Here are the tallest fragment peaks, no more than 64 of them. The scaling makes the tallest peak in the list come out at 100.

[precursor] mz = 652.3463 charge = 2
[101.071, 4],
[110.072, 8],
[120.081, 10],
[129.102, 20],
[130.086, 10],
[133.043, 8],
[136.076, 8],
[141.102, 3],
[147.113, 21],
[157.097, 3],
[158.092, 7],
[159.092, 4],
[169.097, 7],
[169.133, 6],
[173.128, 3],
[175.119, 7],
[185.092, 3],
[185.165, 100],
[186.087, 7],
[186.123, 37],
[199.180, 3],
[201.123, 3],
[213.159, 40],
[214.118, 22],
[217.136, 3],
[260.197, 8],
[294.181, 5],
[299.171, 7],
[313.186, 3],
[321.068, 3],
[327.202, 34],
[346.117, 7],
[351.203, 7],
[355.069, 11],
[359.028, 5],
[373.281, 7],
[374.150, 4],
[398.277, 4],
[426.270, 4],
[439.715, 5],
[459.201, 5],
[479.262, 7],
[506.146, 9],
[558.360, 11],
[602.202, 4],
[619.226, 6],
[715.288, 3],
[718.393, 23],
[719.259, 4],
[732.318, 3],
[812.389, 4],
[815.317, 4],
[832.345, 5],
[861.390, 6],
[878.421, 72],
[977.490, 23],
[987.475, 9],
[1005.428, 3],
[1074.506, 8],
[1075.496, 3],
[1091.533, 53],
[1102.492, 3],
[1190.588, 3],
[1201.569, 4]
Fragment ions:
101.071 → Q immonium
129.102 → y1-H2O
130.086 → y1-NH3
133.043 → C(cam) immonium
147.113 → y1
158.092 → int. GQ-CO
185.165 → a2
186.087 → int. GQ
186.123 → int. VN-CO
213.159 → b2
214.118 → int. VN
260.197 → y2
299.171 → int. GQL
313.186 → int. VNV
321.068 → int. C[+57.0215]C[+57.0215]
327.202 → b3
346.117 → int. C[+57.0215]GQ
373.281 → y3
374.150 → int. NVC[+57.0215]
398.277 → a4
426.270 → b4
439.715 → y7(2+)
459.201 → int. C[+57.0215]GQL
506.146 → int. C[+57.0215]C[+57.0215]GQ
558.360 → y5
718.393 → y6
861.390 → y7-NH3
878.421 → y7
977.490 → y8
1074.506 → y9-NH3
1091.533 → y9
Suggested sequence: LVNVC[+57.0215]C[+57.0215]GQLLK, probability 0.99
Modified residues: carbamidomethylation on C5 and carbamidomethylation on C6
Formula: C55H98N16O16S2
Calculated mass: 1302.6788 Da
Mass error: -0.6 ppm
Bonds covered: 8 of 10
Neutral mass: 1302.678 Da
Order not fixed by the main ion series: L1-V2, G7-Q8

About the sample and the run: The biological material was derived from Homo sapiens. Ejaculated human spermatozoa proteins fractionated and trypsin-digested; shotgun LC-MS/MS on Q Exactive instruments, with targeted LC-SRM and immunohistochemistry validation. Sample conditions: material: ejaculated spermatozoa. Digestion: trypsin. Fragmentation method: HCD.